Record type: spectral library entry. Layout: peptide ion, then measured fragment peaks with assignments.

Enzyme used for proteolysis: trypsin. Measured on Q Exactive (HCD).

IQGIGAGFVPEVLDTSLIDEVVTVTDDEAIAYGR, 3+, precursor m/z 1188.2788
1110.498:999 [y10+]
843.467:635 [b9+]
1310.613:579 [y12+]
466.238:555 [y4+]
1409.682:407 [y13+]
1209.566:393 [y11+]
232.139:375 [y2+]
1009.451:310 [y9+]
395.201:299 [y3+]
825.457:228 [b9-H2O+]
894.425:218 [y8+]
579.318:208 [y5+]
779.400:175 [y7+]
299.169:169 [b3+]
1083.549:167
1212.591:165
554.278:158 [int(PEVLD)]
744.401:147 [b8+]
650.359:144 [y6+]
1168.625:123 [b12+]
175.118:121 [y1+]
774.902:118
1752.811:107 [y16+]
730.384:102
242.148:100 [b2+]
1508.745:99 [y14+]
837.430:96
412.255:87 [b4+]
713.358:84
968.521:84
815.476:84 [a9+]
326.168:84 [int(VPE)]
1642.878:79
1182.677:76
667.382:75
614.289:74
201.122:72 [int(SL)]
840.448:71
245.075:69 [int(DE)]
410.199:68
783.906:67
822.430:67
1281.708:66 [b13+]
855.433:66
1069.564:65 [b11+]
602.327:65
384.258:64 [a4+]
726.390:62 [b8-H2O+]
1572.742:60
655.327:59 [int(PEVLDT)]
1566.802:58 [b16-H2O+]
229.117:58 [int(EV)]
358.158:58 [int(IDE)]
1493.766:58
540.316:58
1283.715:57
637.313:57
1293.628:56
530.280:55
706.335:55
227.101:54 [int(PE)]
1641.877:49
1322.642:49
344.143:49 [int(DEV)]
Reliability: 0.99

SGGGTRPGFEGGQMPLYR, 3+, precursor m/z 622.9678
165.003:999
548.318:610 [y4+]
1080.530:385
86.097:301 [imm. L/I]
508.287:286
175.119:244 [y1+]
776.388:222
145.060:209 [b2+]
775.386:172
117.066:166 [a2+]
679.358:151 [y5+]
136.075:150 [imm. Y]
861.921:126 [y16++]
101.006:125
243.108:121 [int(GGQ)]
146.992:117
120.081:104 [imm. F]
132.077:94
378.176:87
104.053:83 [imm. M]
516.250:82 [b6+]
101.071:78 [imm. Q]
921.459:76 [y8+]
1079.531:75
118.999:71
102.055:70 [imm. E]
115.051:67
226.082:66
846.381:66
946.435:63 [b10+]
229.117:62
203.139:61
845.380:60
87.056:59
606.284:59
274.662:59 [y4++]
338.181:59 [y2+]
395.203:59
132.102:58
166.999:56
890.422:54
451.265:53 [y3+]
249.158:51
158.092:50 [y1-NH3+]
817.395:48 [b9+]
1063.490:47
201.123:46
799.402:46
147.112:45
155.081:45
531.292:45 [y4-NH3+]
186.086:43
183.149:43
807.409:41 [y6+]
646.323:41
129.102:39
873.417:39
837.421:39
314.145:39
833.415:39 [y15++]
110.071:37
112.087:37 [imm. R-NH3]
197.128:37
1041.530:34
Reliability: 0.99